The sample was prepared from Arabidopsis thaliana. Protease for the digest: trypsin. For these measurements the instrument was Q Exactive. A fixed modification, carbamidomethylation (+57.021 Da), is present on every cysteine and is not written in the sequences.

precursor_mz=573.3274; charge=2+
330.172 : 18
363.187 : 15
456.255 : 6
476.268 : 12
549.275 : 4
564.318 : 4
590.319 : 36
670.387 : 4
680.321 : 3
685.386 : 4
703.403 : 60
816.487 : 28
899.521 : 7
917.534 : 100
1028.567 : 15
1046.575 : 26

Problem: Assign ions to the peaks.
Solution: {"y3": 363.187, "y4": 476.268, "y5": 590.319, "y6": 703.403, "y7": 816.487, "y8": 917.534, "y9": 1046.575, "b3": 330.172, "b6": 670.387, "y6-H2O": 685.386, "y8-H2O": 899.521, "y9-H2O": 1028.567, "parent-H2O^2+": 564.318}

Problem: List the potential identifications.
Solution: {"VETLLNLDTK": "99%"}